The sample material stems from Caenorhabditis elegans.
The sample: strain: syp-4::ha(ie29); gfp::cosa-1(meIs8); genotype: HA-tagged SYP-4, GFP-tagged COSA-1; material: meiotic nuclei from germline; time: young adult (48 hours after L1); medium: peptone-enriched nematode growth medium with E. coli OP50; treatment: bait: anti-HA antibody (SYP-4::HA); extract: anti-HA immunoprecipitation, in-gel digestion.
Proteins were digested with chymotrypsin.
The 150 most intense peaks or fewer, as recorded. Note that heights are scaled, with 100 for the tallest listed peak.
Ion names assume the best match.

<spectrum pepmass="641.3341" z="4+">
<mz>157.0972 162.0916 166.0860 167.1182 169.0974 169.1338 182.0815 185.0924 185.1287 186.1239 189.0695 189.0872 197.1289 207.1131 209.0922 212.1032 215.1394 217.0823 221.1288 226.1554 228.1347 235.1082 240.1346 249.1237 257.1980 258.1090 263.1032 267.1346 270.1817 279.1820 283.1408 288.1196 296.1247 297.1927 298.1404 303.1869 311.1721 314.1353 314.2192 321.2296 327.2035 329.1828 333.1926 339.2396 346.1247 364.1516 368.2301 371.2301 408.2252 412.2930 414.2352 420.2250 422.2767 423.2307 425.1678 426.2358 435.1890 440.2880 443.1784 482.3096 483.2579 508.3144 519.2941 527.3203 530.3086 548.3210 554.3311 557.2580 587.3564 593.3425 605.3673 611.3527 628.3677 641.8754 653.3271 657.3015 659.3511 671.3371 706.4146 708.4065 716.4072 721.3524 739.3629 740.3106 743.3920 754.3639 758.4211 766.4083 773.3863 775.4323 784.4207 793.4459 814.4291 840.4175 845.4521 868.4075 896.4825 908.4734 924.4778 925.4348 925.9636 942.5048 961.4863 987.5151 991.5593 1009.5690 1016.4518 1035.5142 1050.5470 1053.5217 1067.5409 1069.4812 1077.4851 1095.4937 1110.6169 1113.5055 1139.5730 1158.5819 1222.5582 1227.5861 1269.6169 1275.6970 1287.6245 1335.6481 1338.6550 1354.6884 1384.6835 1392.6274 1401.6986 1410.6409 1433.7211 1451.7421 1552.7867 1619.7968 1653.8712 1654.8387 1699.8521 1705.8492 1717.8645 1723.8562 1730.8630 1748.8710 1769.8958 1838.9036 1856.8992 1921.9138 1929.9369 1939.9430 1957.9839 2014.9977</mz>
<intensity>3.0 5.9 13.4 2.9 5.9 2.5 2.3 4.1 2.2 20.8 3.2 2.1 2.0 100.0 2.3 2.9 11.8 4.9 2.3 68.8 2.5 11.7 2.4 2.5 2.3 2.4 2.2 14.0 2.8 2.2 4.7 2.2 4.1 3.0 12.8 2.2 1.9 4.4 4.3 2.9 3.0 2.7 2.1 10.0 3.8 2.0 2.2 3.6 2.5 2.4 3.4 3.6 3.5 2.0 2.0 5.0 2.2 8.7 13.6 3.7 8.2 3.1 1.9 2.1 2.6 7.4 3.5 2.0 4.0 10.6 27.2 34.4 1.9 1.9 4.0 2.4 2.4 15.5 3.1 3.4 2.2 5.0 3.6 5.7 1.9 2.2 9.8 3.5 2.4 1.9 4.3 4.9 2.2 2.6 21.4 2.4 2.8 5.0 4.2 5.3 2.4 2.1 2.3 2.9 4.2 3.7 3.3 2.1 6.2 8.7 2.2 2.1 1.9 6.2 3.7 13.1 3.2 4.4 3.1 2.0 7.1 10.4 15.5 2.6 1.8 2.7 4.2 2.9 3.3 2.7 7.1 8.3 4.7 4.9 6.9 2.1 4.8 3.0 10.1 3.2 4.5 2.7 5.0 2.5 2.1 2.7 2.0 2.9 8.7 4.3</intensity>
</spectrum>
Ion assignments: {"207.1131": "a2+", "226.1554": "int. KP", "605.3673": "y5+", "845.4521": "b8+", "186.1239": "int. GK", "1287.6245": "b12+", "267.1346": "y2+", "443.1784": "int. EPSE", "166.0860": "y1+", "298.1404": "int. PAE", "215.1394": "int. LT", "235.1082": "b2+", "1275.6970": "y12+", "1717.8645": "y16+", "339.2396": "int. PKL", "440.2880": "int. TPKL", "483.2579": "int. PKAAD", "548.3210": "b5+", "1269.6169": "b12-H2O+", "1050.5470": "y10+", "169.0974": "int. PA", "908.4734": "y8+", "426.2358": "int. KPAE", "217.0823": "int. SE", "793.4459": "y7+", "1699.8521": "y16-H2O+", "314.1353": "int. EPS", "1158.5819": "b11+", "314.2192": "int. GKK", "2014.9977": "y19+", "1384.6835": "b13+", "296.1247": "int. EPS-H2O", "185.0924": "int. PS", "653.3271": "b19+++", "587.3564": "y5-H2O+", "346.1247": "int. SEE", "420.2250": "b4+", "414.2352": "int. STPK", "508.3144": "y4+", "706.4146": "y6+", "297.1927": "int. KPA", "157.0972": "int. PS-CO", "327.2035": "int. TPK", "1939.9430": "b19-H2O+", "530.3086": "b5-H2O+", "249.1237": "y2-H2O+", "1838.9036": "b18-H2O+", "258.1090": "int. AAD", "257.1980": "int. KK", "303.1869": "y5++", "716.4072": "b7+", "368.2301": "int. PKAA", "189.0872": "int. ST", "942.5048": "b9+", "1856.8992": "b18+", "333.1926": "int. FGK", "1654.8387": "b16+", "423.2307": "b8++", "197.1289": "int. LT-H2O", "775.4323": "y7-H2O+"}
Matches:
* SFGKKPAEPSEEPKAADSTPKLTF (99%)
Modifications: none
Theoretical neutral mass: 2561.3013 Da
Bonds covered: 17 of 23
Protein: Nuclear pore complex protein npp-16 (npp-16, Q7K6X4)
Protein positions: 246-269
Observed mass: 2561.307 Da